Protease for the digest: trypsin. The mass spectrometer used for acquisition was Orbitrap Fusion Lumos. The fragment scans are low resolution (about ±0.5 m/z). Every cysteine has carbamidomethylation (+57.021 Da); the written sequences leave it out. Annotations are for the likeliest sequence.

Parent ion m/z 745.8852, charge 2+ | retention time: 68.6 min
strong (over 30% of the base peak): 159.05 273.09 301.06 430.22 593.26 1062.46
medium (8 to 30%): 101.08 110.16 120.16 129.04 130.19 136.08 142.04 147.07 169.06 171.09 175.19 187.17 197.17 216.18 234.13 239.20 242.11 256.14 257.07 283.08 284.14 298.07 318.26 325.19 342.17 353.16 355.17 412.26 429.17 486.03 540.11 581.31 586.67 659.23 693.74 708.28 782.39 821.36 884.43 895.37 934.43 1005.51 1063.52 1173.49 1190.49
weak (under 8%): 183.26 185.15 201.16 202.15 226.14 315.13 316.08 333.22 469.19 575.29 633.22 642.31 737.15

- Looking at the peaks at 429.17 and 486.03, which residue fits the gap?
  The residue mass of glycine (G) is 57.02, which matches the gap of 56.86.

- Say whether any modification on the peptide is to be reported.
  Modifications to report: none.

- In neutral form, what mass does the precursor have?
  Take the m/z, subtract 1.00728, multiply what remains by 2, and you get 1489.756 Da.

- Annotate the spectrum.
  129.04 (y1-H2O), 136.08 (imm(Y)), 147.07 (y1), 159.05 (imm(W)), 234.13 (y2), 273.09 (a2), 283.08 (b2-H2O), 284.14 (b2-NH3), 301.06 (b2), 315.13 (y3-H2O), 316.08 (y3-NH3), 333.22 (y3), 429.17 (b3), 430.22 (y4), 469.19 (b4-NH3), 486.03 (b4), 540.11 (b5-NH3), 575.29 (y5-H2O), 593.26 (y5), 642.31 (a6), 708.28 (y6), 821.36 (y7), 934.43 (y8), 1005.51 (y9), 1062.46 (y10), 1063.52 (y10 isotope), 1190.49 (y11)

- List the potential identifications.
  NWQGALLDYPVSK - secure

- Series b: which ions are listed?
  b2, b3 and b4.